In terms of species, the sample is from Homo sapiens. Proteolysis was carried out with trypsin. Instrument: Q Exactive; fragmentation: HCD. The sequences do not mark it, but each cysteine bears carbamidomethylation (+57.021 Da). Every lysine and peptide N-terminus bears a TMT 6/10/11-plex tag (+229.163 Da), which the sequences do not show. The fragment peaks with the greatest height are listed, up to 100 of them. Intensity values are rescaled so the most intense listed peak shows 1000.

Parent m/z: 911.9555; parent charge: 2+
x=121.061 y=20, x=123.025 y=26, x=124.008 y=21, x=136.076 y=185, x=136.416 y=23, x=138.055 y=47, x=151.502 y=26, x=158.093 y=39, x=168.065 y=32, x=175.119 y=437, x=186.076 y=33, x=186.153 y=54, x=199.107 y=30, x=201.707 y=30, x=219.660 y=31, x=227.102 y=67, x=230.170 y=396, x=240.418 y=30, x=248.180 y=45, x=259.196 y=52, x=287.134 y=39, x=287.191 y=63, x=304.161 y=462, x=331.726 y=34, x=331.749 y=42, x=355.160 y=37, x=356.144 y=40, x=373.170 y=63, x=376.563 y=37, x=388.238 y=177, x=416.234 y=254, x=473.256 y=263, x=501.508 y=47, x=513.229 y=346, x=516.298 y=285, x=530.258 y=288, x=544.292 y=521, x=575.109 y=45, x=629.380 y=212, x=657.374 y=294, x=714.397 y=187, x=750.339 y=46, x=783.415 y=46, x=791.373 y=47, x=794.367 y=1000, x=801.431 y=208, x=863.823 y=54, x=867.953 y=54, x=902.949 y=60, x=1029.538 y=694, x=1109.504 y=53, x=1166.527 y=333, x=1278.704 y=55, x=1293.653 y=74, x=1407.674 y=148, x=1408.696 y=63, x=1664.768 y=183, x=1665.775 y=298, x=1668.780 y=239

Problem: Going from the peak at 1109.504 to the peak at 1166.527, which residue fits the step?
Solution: Delta = 57.023; match: glycine (G) (residue mass 57.021).

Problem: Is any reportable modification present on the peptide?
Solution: Modifications to report: none.

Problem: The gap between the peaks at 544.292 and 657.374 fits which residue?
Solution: The distance between the peaks is 113.082, which fits the residue mass of leucine or isoleucine (L/I), 113.084.

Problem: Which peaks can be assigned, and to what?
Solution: 175.119 = y1, 304.161 = y2, 530.258 = y4, 794.367 = y6, 1109.504 = y9, 1166.527 = y10, 1407.674 = y13, 287.191 = b1, 416.234 = b2, 473.256 = b3, 544.292 = b4, 657.374 = b5, 714.397 = b6, 801.431 = b7, 1029.538 = b9, 1293.653 = b11, 158.093 = y1-NH3, 287.134 = y2-NH3, 513.229 = y4-NH3, 783.415 = b7-H2O, 259.196 = a1, 388.238 = a2, 516.298 = a4, 629.380 = a5, 902.949 = precursor-H2O 2+, 199.107 = internal TP, 227.102 = internal PE, 356.144 = internal PEE, 373.170 = internal GSLD, 136.076 = immonium Y, 230.170 = intact tag

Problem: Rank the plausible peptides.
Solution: GEGAIGSLDYTPEER 99%

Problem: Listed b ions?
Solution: b1, b2, b3, b4, b5, b6, b7, b9 and b11.

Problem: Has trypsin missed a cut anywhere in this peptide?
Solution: None.